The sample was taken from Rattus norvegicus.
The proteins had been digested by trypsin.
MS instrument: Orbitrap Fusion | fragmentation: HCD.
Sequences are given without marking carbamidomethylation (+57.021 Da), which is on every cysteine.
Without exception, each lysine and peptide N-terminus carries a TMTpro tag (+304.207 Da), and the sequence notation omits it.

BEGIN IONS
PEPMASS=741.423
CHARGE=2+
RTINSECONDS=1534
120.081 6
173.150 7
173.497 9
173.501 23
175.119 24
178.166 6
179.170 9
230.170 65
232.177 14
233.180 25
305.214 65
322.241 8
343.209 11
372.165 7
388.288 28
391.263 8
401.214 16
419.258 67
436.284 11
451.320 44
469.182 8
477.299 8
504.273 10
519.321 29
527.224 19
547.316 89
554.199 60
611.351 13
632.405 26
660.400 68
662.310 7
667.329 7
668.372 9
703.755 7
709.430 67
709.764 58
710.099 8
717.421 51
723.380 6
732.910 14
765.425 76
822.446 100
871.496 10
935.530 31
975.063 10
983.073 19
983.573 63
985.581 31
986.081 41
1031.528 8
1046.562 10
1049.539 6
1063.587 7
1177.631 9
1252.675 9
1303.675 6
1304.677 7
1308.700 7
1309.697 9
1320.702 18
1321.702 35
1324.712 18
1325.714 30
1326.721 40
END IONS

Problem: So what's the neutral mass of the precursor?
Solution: Using (m/z − 1.00728) × 2, the mass is 1480.831 Da.

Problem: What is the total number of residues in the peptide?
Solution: Length: 8 residues.

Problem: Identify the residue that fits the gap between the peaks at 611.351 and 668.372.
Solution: The gap comes to 57.021. The residue that fits is glycine (G), residue mass 57.021.

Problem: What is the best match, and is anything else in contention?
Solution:
1. NQLGPGCK, 0.99

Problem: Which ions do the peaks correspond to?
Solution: 305.214 = intact tag; 391.263 = a1; 419.258 = b1; 451.320 = y1; 519.321 = a2; 547.316 = b2; 611.351 = y2; 632.405 = a3; 660.400 = b3; 668.372 = y3; 717.421 = b4; 732.910 = precursor-NH3^2; 765.425 = y4; 822.446 = y5; 871.496 = b6; 935.530 = y6; 1031.528 = b7; 1046.562 = y7-NH3; 1063.587 = y7